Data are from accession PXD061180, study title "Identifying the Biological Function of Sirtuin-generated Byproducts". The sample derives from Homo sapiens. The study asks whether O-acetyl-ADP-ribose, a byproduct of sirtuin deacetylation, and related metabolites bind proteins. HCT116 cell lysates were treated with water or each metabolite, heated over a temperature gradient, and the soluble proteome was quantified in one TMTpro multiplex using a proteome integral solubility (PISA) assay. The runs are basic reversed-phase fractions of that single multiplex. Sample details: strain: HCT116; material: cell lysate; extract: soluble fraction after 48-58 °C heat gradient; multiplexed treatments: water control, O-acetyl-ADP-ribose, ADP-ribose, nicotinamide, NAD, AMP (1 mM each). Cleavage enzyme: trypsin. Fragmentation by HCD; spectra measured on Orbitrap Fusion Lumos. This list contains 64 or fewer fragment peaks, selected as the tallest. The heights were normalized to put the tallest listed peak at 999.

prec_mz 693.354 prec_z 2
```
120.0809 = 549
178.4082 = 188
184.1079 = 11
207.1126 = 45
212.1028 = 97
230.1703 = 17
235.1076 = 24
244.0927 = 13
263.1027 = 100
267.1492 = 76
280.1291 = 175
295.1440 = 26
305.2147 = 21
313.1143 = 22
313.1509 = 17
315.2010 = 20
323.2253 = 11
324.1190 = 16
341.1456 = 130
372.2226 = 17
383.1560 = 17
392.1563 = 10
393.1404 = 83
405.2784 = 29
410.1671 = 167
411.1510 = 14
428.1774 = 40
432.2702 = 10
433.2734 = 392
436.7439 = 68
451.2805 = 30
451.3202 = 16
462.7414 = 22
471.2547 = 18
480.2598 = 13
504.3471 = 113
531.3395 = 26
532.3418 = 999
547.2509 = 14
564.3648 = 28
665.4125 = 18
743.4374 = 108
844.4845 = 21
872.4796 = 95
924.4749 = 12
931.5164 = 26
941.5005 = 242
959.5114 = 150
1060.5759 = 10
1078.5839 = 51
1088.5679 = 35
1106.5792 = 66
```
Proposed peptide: (+304.21)-QVPNESFFN
Estimated probability: 99%
Modified residues: a TMTpro tag on the N-terminus; Calculated mass: 1384.6948 Da; Matched intensity: 84%; Cleavages seen: 6 of 8; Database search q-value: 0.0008; Source protein: Nucleosome assembly protein 1-like 4 (NAP1L4, Q99733); Protein's organism: Homo sapiens
Fragment matches: 120.0809 is imm F, 184.1079 is internal-PN-CO, 207.1126 is internal-SF-CO, 212.1028 is internal-PN, 235.1076 is internal-SF, 244.0927 is internal-NE, 263.1027 is y2-NH3, 267.1492 is internal-FF-CO, 280.1291 is y2, 295.1440 is internal-FF, 305.2147 is cleaved tag, 341.1456 is internal-PNE, 405.2784 is a1, 410.1671 is y3-NH3, 428.1774 is internal-PNES, 433.2734 is b1, 504.3471 is a2, 532.3418 is b2, 743.4374 is b4, 844.4845 is a5, 872.4796 is b5, 931.5164 is a6, 941.5005 is b6-H2O, 959.5114 is b6, 1078.5839 is a7, 1088.5679 is b7-H2O, 1106.5792 is b7